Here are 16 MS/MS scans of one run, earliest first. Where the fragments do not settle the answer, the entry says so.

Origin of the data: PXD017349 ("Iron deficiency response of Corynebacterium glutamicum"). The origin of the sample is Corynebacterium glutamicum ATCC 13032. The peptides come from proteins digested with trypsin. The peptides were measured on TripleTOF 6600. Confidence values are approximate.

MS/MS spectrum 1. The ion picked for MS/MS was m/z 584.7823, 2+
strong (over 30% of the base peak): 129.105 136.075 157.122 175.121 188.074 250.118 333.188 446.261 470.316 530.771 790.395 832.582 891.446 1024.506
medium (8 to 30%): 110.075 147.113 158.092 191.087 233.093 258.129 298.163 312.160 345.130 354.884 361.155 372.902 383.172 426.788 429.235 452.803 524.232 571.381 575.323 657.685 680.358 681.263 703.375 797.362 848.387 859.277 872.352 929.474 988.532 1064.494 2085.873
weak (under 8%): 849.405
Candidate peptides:
1. NYTSQEISAR, 0.99
Modified residues: none
Explained peaks:
y1 175.121
y3 333.188
y5 575.323
y6 703.375
y7 790.395
y8 891.446
y1-NH3 158.092
b3-H2O 361.155
a2 250.118
imm. Y 136.075

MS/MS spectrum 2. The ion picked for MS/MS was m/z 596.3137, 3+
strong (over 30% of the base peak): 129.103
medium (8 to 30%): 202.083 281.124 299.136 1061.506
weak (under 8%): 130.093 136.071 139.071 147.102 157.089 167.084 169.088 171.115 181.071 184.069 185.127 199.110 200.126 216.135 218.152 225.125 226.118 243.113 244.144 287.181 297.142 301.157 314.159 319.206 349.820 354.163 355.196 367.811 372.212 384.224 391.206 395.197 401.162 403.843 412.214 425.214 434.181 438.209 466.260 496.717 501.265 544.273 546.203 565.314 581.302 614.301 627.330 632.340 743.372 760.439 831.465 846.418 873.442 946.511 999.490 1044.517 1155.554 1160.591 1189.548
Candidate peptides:
1. SKPSNLVDDAKNQATAK, 0.99
Modified residues: none
Explained peaks:
y2 218.152
y6 632.340
y7 760.439
y8 831.465
y9 946.511
y10 1061.506
y11 1160.591
b2 216.135
y1-H2O 129.103
y5-NH3 501.265
y7-NH3++ 372.212
b2-NH3 199.110
b7-NH3++ 355.196
b8-H2O++ 412.214

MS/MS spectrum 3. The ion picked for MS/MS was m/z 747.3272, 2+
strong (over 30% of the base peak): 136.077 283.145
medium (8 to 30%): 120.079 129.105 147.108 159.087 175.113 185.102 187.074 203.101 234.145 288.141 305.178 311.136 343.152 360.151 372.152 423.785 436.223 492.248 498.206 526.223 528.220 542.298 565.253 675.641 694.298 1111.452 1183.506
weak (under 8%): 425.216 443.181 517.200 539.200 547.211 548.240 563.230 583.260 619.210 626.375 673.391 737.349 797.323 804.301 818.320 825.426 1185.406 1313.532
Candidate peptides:
1. YFGETTTEEMASK, 0.90
Modified residues: none
Explained peaks:
y2 234.145
y3 305.178
y4 436.223
y5 565.253
y6 694.298
y11 1183.506
b2 311.136
y5-NH3 548.240
y11-H2O++ 583.260
y12-NH3 1313.532
a2 283.145
internal TT 203.101
imm. F 120.079
imm. Y 136.077

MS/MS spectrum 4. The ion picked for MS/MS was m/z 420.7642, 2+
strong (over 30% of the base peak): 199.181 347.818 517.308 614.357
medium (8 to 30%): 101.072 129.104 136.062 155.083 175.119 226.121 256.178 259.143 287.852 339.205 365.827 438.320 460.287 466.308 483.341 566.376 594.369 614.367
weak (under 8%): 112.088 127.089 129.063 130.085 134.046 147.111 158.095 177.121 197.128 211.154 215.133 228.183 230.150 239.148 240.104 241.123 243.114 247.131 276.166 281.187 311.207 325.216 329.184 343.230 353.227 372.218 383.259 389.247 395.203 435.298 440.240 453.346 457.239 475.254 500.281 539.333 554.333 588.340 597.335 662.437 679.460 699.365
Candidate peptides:
1. LLPGALTR, 0.90
Modified residues: none
Explained peaks:
y1 175.119
y2 276.166
y3 389.247
y4 460.287
y5 517.308
y6 614.367
y1-NH3 158.095
y2-NH3 259.143
y5-NH3 500.281
y6-NH3 597.335
a2 199.181
internal LPGA 339.205
imm. R-NH3 112.088

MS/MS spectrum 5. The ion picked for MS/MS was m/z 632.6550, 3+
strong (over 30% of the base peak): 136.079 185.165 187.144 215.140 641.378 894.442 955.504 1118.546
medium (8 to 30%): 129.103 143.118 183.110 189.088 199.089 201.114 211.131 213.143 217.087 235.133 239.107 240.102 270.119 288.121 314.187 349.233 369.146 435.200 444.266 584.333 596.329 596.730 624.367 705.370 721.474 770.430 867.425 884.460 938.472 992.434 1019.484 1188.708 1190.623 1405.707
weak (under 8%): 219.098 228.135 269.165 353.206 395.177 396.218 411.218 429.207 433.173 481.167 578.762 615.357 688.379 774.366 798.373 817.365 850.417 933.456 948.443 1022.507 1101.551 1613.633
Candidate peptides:
1. TLVISEAYANEGPTM(ox)KR, 0.90
Modified residues: oxidation on M15
Explained peaks:
y6 705.370
y8 948.443
y9 1019.484
b2 215.140
y8-CH4SO 884.460
a2 187.144
internal SEA 288.121

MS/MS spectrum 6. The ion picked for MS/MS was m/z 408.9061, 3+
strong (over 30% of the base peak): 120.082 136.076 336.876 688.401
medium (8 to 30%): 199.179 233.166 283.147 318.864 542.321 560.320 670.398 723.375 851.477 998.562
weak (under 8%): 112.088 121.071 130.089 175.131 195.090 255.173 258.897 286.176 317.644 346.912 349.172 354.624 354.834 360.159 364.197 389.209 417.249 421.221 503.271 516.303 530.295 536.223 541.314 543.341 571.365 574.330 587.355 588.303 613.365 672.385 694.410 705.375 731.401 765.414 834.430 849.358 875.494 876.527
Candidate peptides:
1. ILFYTGINRK, 0.90
Modified residues: none
Explained peaks:
y3 417.249
y5 587.355
y6 688.401
y7 851.477
y6-H2O 670.398
a2 199.179
imm. R-NH3 112.088
imm. F 120.082
imm. Y 136.076

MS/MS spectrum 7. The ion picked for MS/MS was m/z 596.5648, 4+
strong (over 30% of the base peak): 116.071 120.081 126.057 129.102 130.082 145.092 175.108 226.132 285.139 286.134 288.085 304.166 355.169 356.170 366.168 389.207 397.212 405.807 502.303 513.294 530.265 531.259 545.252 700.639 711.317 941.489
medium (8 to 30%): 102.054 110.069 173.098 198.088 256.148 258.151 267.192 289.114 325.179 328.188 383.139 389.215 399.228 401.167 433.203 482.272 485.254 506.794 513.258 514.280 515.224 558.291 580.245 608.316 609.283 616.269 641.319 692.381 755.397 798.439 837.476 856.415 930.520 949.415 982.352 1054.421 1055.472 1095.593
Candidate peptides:
1. DGDILVGKVTPKGETELTPEER, 0.90
Modified residues: none
Explained peaks:
y2 304.166
y3 433.203
y4 530.265
b3 288.085
b4 401.167
b8 798.439
b11 1095.593
y7-NH3 856.415

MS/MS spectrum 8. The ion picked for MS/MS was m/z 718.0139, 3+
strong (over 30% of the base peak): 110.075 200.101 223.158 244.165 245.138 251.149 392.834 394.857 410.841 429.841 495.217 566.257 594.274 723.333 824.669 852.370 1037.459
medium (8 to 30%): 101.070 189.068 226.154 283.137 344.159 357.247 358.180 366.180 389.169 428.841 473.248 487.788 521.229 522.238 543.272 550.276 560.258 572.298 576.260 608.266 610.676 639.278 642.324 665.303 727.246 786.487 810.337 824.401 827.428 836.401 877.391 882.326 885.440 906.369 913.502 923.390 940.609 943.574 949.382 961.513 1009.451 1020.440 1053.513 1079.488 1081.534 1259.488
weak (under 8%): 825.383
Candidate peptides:
1. HIDEVEEAGGMAQATAQGIPK, 0.90
Modified residues: none
Explained peaks:
y2 244.165
y3 357.247
y9 913.502
b2 251.149
b3 366.180
b4 495.217
b6 723.333
b7 852.370
b10 1037.459
y2-H2O 226.154
y14-NH3++ 642.324
a2 223.158
a10 1009.451
imm. Q 101.070

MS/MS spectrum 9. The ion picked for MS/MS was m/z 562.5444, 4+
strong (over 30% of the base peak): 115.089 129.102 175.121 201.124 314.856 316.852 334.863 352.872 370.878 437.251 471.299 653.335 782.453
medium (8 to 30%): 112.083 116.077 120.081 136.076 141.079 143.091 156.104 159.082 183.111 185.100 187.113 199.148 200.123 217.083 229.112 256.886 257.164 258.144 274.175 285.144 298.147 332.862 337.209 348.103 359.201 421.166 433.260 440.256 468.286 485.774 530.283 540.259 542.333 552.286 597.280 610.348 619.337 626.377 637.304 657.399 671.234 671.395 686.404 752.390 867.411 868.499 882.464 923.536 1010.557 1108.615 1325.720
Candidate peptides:
1. AADIDPTLRGEKLDVTDYVR, 0.90
Modified residues: none
Explained peaks:
y1 175.121
y3 437.251
y4 552.286
y5 653.335
y9 1108.615
y10++ 619.337
y2-NH3 257.164
a2 115.089
imm. Y 136.076

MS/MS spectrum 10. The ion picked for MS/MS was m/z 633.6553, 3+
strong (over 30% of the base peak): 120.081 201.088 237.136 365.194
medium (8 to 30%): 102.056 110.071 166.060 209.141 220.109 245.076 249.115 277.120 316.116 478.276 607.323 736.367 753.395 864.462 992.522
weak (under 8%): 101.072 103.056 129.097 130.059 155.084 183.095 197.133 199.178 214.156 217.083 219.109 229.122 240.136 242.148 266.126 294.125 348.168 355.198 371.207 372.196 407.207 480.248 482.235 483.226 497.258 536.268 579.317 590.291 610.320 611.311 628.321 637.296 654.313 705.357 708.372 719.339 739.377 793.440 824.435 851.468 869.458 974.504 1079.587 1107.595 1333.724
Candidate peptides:
1. VHQLEEKQLIDEAFEA, 0.99
Modified residues: none
Explained peaks:
b2 237.136
b3 365.194
b4 478.276
b5 607.323
b6 736.367
b7 864.462
b8 992.522
b11 1333.724
y2-H2O 201.088
b3-NH3 348.168
b5-NH3 590.291
b6-NH3 719.339
b8-H2O 974.504
a2 209.141
a6 708.372
internal DE-CO 217.083
internal DE 245.076
internal HQ 266.126
internal FE 277.120
internal DEA 316.116
imm. Q 101.072
imm. E 102.056
imm. H 110.071
imm. F 120.081

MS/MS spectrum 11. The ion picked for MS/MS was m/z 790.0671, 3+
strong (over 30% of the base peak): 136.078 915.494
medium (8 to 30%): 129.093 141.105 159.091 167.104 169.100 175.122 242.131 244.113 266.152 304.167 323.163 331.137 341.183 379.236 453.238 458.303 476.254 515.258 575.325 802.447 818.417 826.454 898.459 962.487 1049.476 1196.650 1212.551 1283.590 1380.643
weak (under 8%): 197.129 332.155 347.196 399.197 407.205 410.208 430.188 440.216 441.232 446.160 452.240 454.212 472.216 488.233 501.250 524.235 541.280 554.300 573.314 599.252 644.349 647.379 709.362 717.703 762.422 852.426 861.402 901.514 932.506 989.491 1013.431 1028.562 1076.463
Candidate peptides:
1. SGWDKDSGLEPPALPGSVVEATR, 0.90
Modified residues: none
Explained peaks:
y1 175.122
y4 476.254
y5 575.325
y9 915.494
y10 1028.562
y12 1196.650
b3 331.137
b4 446.160
y9-NH3 898.459
internal PPA 266.152
internal PGSV 341.183
internal PPAL 379.236
imm. W 159.091

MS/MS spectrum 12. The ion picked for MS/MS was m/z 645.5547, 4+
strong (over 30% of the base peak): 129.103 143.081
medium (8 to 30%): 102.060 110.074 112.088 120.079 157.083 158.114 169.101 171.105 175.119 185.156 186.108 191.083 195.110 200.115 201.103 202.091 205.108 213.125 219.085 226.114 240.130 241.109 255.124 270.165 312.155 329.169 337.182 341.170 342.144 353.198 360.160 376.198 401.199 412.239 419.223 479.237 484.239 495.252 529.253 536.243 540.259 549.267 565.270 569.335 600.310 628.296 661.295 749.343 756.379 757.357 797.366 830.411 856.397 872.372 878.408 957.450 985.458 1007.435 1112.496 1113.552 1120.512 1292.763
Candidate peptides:
1. SMLDEAREAAEKQIEEANSTSNR, 0.90
Modified residues: none
Explained peaks:
y1 175.119
y3 376.198
y7 749.343
y8 878.408
y9 1007.435
y10 1120.512
y6-NH3 661.295
b9-H2O 985.458
a2 191.083
imm. R-NH3 112.088

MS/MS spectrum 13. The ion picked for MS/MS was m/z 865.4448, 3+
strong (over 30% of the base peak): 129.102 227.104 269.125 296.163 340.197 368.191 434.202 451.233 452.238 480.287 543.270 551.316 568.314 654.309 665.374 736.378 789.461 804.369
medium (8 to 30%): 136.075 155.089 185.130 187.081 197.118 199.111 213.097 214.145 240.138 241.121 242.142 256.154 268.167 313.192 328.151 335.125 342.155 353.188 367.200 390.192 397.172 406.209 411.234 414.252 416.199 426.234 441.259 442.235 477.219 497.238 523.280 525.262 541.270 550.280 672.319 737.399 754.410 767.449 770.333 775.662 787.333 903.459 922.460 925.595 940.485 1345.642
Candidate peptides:
1. QLAALADAEGAIPGNVTVVPETSKEN, 0.60
Explained peaks:
y3 390.192
y7 804.369
y8 903.459
b3 313.192
b8 754.410
b10 940.485
y7-NH3 787.333
y10-H2O++ 543.270
b3-NH3 296.163
b4-NH3 367.200
b5-NH3 480.287
b6-NH3 551.316
b7-H2O 665.374
b8-NH3 737.399
b10-H2O 922.460
internal IPG 268.167
internal PGN 269.125
internal PET 328.151
internal PGNVTV 568.314

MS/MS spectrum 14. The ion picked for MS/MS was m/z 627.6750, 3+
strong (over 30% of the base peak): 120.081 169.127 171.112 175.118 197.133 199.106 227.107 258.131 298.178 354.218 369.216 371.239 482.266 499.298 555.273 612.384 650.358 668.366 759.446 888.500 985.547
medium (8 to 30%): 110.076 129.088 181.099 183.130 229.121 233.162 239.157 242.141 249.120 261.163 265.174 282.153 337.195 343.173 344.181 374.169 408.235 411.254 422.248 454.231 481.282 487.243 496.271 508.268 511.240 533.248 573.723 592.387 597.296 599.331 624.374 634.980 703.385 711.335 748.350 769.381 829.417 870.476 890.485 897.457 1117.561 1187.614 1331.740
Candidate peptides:
1. TPVAADLIDPEFIQPVR, 0.99
Modified residues: none
Explained peaks:
y1 175.118
y3 371.239
y4 499.298
y5 612.384
y6 759.446
y7 888.500
y8 985.547
y16++ 890.485
b2 199.106
b3 298.178
b4 369.216
b6 555.273
b7 668.366
y3-NH3 354.218
y4-NH3 482.266
y7-H2O 870.476
b2-H2O 181.099
b5-H2O 422.248
b7-H2O 650.358
a2 171.112
internal PEF 374.169
internal PVAAD 454.231
imm. F 120.081

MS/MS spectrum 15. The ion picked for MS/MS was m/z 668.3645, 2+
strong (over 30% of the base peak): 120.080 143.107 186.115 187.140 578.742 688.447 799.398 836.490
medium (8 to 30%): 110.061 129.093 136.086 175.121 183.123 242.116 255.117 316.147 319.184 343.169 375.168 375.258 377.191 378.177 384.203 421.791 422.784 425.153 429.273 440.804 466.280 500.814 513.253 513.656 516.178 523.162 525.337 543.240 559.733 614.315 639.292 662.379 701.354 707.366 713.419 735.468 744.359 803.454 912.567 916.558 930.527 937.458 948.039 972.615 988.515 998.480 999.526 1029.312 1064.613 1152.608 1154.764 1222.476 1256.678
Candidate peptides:
1. ANSFLDSLTLVR, 0.90
Modified residues: none
Explained peaks:
y1 175.121
y6 688.447
y7 803.454
y8 916.558
imm. F 120.080

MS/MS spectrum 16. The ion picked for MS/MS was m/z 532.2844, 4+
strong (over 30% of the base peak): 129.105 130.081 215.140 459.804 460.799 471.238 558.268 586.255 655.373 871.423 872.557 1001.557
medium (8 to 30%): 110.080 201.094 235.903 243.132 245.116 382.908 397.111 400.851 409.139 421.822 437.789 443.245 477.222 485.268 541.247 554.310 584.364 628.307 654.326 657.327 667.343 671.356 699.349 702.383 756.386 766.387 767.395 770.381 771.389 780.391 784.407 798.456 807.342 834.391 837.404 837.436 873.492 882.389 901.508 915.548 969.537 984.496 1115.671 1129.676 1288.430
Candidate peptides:
1. DQRGELAELLEGLHTFVAK, 0.90
Modified residues: none
Explained peaks:
y6 702.383
y9 1001.557
b5 586.255
b6 699.349
b7 770.381
y7-NH3 798.456
y9-NH3 984.496
b8-NH3 882.389
a5 558.268